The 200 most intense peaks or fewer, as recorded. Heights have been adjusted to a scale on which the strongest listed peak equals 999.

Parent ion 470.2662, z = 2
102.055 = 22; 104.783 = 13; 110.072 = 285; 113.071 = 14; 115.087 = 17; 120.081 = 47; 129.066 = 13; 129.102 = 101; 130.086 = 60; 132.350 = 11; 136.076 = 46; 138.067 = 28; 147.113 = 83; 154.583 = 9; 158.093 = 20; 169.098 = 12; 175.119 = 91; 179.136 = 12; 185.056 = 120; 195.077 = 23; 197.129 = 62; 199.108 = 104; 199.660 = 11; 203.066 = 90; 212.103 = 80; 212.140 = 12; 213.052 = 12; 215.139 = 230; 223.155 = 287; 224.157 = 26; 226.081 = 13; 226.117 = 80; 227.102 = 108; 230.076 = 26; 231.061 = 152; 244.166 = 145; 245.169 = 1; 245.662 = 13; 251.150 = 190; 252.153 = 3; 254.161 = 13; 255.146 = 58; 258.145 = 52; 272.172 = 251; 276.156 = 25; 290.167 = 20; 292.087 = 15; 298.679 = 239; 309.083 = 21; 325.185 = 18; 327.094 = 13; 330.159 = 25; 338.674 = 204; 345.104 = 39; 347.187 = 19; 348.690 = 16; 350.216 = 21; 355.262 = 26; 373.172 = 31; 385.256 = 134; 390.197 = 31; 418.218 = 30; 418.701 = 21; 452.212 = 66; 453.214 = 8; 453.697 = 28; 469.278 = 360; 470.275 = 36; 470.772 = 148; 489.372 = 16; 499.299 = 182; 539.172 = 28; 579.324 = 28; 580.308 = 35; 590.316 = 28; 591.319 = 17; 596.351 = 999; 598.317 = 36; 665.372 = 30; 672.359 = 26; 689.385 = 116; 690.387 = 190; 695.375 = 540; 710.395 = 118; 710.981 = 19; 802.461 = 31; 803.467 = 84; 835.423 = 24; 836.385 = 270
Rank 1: HIVSLNEK (99%)
Modifications: none
Chemical formula: C41H70N12O13
Precursor error: -0.7 ppm
Backbone bonds with an ion: 6 of 7
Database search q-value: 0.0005
Source protein: LP24076p (nis, Q9VQ22)
Location: 482-489
Organism: Drosophila melanogaster
Precursor neutral mass: 938.518 Da
Order not fixed by the main ion series: S4-L5
Identified fragments: 102.055 (E immonium) | 110.072 (H immonium) | 129.102 (y1-H2O) | 130.086 (y1-NH3) | 147.113 (y1) | 223.155 (a2) | 224.157 (a2 iso1) | 251.150 (b2) | 252.153 (b2 iso1) | 258.145 (y2-H2O) | 276.156 (y2) | 350.216 (b3) | 373.172 (y3-NH3) | 390.197 (y3) | 590.316 (y5) | 591.319 (y5 iso1) | 672.359 (y6-NH3) | 689.385 (y6) | 802.461 (y7)
Another precursor seems to contribute: DDNPNLPR/2 at m/z 470.73, with 175.119 (y1) | 231.061 (b2) | 272.172 (y2) | 345.104 (b3) | 385.256 (y3) | 499.299 (y4) | 596.351 (y5) | 710.395 (y6)

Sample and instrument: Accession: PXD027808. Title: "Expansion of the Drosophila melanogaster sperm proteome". The sample is from Drosophila melanogaster. Sample conditions: strain: w1118; material: sperm from seminal vesicles; time: 7 days old; medium: cornmeal medium. For digestion, trypsin was used. What were the spectra measured on? Q Exactive.